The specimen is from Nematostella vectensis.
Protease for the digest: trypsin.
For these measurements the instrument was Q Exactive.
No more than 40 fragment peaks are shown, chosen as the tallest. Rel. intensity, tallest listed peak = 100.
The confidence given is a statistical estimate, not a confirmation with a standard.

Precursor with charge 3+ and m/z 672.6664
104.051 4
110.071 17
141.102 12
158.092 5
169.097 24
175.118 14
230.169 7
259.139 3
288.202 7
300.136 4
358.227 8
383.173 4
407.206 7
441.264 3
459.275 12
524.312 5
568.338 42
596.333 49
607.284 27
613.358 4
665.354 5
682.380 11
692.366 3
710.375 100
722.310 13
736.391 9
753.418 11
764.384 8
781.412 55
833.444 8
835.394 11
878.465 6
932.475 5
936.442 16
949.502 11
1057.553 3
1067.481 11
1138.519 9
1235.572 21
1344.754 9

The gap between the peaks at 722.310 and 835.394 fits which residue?
Peak-to-peak difference 113.084; matches leucine or isoleucine (L/I), residue mass 113.084.

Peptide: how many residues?
A total of 16 residues.

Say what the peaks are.
175.118 (y1); 407.206 (y3); 607.284 (y5); 722.310 (y6); 835.394 (y7); 936.442 (y8); 1067.481 (y9); 1138.519 (y10); 1235.572 (y11); 358.227 (b1); 459.275 (b2); 596.333 (b3); 710.375 (b4); 781.412 (b5); 878.465 (b6); 949.502 (b7); 158.092 (y1-NH3); 259.139 (y2-NH3); 441.264 (b2-H2O); 692.366 (b4-H2O); 764.384 (b5-NH3); 932.475 (b7-NH3); 568.338 (a3); 682.380 (a4); 753.418 (a5); 141.102 (AP-CO internal); 169.097 (AP internal); 300.136 (PAM internal); 104.051 (immonium M); 110.071 (immonium H); 230.169 (tag ion)

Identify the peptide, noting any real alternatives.
(+229.16)-QTHNAPAMTLDAEMTR
Estimated confidence: 99%

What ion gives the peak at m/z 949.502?
At m/z 949.502 the ion is b7, which denotes the first 7 residues (QTHNAPA), charge 1+.

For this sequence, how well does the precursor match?
A theoretical m/z of 672.6662 puts the error at +0.3 ppm.

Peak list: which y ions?
y1, y3, y5, y6, y7, y8, y9, y10 and y11.

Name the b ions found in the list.
b1, b2, b3, b4, b5, b6 and b7.